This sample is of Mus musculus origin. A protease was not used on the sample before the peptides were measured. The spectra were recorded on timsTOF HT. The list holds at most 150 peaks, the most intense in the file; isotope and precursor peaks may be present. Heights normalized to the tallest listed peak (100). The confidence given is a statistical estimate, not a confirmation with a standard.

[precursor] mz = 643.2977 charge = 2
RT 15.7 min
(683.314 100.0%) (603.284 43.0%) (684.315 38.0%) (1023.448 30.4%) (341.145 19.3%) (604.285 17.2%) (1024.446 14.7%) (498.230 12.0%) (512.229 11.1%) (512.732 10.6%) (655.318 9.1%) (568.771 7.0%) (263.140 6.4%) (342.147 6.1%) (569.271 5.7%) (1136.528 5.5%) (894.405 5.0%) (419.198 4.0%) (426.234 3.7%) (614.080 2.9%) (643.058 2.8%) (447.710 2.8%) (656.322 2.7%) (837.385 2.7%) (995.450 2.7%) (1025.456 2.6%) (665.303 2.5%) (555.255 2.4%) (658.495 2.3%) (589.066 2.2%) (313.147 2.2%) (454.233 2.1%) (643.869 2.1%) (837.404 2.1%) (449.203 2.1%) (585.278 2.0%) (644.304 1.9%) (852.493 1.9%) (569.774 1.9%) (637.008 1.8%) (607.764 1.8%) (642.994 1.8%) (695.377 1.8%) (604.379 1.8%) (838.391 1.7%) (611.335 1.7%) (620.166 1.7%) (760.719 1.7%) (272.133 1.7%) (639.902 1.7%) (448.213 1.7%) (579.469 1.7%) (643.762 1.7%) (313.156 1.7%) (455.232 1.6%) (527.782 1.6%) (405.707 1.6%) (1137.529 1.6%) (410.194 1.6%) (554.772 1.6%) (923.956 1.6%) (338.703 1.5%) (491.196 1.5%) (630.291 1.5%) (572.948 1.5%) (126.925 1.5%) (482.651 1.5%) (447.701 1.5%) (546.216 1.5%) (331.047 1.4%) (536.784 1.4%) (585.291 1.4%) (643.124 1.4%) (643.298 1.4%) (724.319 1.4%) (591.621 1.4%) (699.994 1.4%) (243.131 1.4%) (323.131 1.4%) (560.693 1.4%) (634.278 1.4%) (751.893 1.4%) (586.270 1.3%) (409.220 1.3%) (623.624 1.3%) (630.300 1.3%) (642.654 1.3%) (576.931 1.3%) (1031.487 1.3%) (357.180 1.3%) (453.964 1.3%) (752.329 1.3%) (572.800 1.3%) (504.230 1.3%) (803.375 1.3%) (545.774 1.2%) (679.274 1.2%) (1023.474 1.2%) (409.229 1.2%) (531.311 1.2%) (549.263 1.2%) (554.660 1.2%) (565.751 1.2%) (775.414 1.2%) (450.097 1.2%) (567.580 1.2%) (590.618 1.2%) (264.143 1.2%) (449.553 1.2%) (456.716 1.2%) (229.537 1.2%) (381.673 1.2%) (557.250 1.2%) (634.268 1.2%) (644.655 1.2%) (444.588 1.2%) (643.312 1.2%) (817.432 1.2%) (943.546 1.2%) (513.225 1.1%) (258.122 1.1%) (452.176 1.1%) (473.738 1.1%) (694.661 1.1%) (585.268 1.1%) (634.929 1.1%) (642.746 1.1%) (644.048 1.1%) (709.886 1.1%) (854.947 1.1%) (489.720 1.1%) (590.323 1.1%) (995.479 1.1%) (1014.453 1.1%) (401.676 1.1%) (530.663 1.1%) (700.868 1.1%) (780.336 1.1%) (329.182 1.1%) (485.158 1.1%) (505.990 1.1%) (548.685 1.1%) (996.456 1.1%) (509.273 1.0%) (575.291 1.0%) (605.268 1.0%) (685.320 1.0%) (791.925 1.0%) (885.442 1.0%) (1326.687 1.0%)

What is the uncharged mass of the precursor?
The expression (m/z − 1.00728) × 2 evaluates to 1284.581 Da.

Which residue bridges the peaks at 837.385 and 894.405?
The separation is 57.020, consistent with glycine (G) at residue mass 57.021.

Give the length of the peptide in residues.
Residue count: 12.

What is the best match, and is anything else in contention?
RDPEGQPGGELM - 99%

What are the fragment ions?
y2	263.14
y2 isotope	264.14
b2	272.13
int PGGE	341.15
int PGGE isotope	342.15
b7-H2O 2+	381.67
b8-H2O 2+	410.19
b8 2+	419.20
b9 2+	447.71
b9 2+ isotope	448.21
y4	449.20
int PGGEL	454.23
b4	498.23
b10 2+	512.23
b10 2+ isotope	512.73
b5	555.26
b11 2+	568.77
b11 2+ isotope	569.27
b11 2+ 2nd isotope	569.77
y6-H2O	585.28
y6	603.28
y6 isotope	604.29
precursor 2+	643.30
a6	655.32
a6 isotope	656.32
b6-H2O	665.30
b6	683.31
b6 isotope	684.32
b6 2nd isotope	685.32
b8	837.39
b8 isotope	838.39
b9	894.41
a10	995.45
a10 isotope	996.46
y10	1014.45
b10	1023.45
b10 isotope	1024.45
b10 2nd isotope	1025.46
b11	1136.53
b11 isotope	1137.53

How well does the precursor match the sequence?
The calculated value is m/z 643.2957, and the resulting error is +3.1 ppm.

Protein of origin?
Cathepsin D (Ctsd, P18242), residues 233 to 244; it is shared, with other genes numbering 1.

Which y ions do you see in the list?
y2, y4, y6 and y10.

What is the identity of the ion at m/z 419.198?
At m/z 419.198 the ion is b8 2+, which denotes the first 8 residues (RDPEGQPG), charge 2+.